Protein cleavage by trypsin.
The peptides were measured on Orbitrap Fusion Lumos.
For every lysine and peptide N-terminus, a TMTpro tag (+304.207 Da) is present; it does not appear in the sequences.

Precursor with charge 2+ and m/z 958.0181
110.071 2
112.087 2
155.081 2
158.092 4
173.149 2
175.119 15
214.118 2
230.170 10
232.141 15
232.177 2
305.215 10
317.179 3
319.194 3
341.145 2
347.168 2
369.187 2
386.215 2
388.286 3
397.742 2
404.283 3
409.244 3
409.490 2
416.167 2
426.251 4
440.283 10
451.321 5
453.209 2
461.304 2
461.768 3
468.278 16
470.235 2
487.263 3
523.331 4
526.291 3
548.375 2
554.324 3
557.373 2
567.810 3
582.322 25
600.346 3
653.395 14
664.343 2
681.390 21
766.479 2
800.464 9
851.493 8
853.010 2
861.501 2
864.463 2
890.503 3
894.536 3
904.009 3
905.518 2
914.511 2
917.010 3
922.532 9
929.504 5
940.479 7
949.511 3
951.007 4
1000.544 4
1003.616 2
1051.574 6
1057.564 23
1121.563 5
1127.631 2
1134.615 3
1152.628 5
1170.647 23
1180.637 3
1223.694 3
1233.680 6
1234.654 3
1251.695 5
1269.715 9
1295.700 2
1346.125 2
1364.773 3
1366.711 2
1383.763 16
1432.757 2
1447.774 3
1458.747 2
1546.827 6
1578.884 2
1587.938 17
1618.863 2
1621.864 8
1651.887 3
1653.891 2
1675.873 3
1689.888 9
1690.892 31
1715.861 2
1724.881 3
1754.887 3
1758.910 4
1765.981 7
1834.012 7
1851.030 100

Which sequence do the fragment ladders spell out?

The precursor sits at m/z 958.0181 with charge 2+, so the neutral mass is 1914.022 Da.

y series | from C-terminus | start H2O + H+ (19.018):
y1 175.119: +156.101 = R
y? 664.343: +489.224 = unidentified residues
y? 864.463: +200.120 = a gap, perhaps L/I + S, or T + V
y? 1121.563: +257.100 = a gap, perhaps A + W, or E + Q
y? 1234.654: +113.091 = L/I
Last y ion to MH+: 680.37 = unidentified residues

Reading the b ions from the N-terminus, with a proton (1.007) as the start:
b1 468.278: +467.271 = Y with the terminal +304.21
b2 582.322: +114.044 = N
b3 681.390: +99.068 = V
b5 851.493: +170.103 = a gap, perhaps A + V, or G + L/I
b6 922.532: +71.039 = A
b7 1051.574: +129.042 = E
b8 1152.628: +101.054 = T
b9 1251.695: +99.067 = V
b10 1364.773: +113.078 = L/I

Across the two ladders, b 851.493 to the complement of y 1121.563: 57.02 = G
Across the two ladders, b 1364.773 to the complement of y 175.119: 376.14 = unidentified residues

The steps fix YNVLGAETVL[376.14 Da]R, where a mass stands for residues that they leave open. L is written for L/I.

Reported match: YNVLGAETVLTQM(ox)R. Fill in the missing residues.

376.14 Da is TQM(ox), whose residues add up to 376.142.
Its calculated mass is 1914.021 Da, and the precursor gives 1914.022.

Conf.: almost certain
Fragment matches:
ion	m/z
R-NH3 immonium	112.087
y1-NH3	158.092
y1	175.119
tag ion	305.215
y3-CH4SO	386.215
a1	440.283
b1	468.278
y4-CH4SO	487.263
a2	554.324
b2	582.322
y5-CH4SO	600.346
a3	653.395
y5	664.343
b3	681.390
y7-CH4SO	800.464
b5	851.493
y7	864.463
a6	894.536
b6	922.532
y8-CH4SO	929.504
precursor-NH3(2+)	949.511
y9-CH4SO	1000.544
b7	1051.574
y10-CH4SO	1057.564
y10	1121.563
b8-H2O	1134.615
b8	1152.628
y11-CH4SO	1170.647
a9	1223.694
b9-H2O	1233.680
y11	1234.654
b9	1251.695
y12-CH4SO	1269.715
b10	1364.773
y13-CH4SO	1383.763